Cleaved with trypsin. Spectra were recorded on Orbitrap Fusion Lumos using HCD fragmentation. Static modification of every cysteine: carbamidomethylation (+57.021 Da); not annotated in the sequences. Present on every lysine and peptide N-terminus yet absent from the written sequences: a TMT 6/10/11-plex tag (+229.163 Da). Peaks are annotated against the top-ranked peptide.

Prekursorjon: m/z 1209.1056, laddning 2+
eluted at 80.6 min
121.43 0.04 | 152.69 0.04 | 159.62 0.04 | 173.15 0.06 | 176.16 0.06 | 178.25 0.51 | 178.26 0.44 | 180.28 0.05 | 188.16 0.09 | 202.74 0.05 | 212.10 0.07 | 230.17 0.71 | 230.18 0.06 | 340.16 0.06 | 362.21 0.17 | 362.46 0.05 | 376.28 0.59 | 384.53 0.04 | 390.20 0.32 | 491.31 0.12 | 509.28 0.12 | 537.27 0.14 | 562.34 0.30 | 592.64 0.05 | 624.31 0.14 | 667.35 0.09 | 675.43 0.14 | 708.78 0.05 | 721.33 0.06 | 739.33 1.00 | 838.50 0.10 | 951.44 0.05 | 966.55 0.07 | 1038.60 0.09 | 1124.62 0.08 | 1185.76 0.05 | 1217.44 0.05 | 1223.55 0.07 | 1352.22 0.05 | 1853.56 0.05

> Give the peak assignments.
739.33 (b4); 230.17 (whole tag); 376.28 (y1); 390.20 (b1); 562.34 (y3); 362.21 (a1); 537.27 (b2); 675.43 (y4); 624.31 (b3); 509.28 (a2); 491.31 (y2); 838.50 (y5); 1124.62 (y8); 212.10 (internal PN); 966.55 (y6); 340.16 (internal PNQ); 721.33 (b4-H2O)

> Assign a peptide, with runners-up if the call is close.
CFSDPNQGSASAQYIADK
Reliability: 0.99
Other possibilities: -

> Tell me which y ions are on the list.
y1, y2, y3, y4, y5, y6 and y8.

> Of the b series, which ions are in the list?
b1, b2, b3 and b4.

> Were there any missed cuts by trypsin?
None.

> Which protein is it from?
Extracellular ligand-binding receptor (Dhaf_4926, B8G0I4), residues 158 to 175.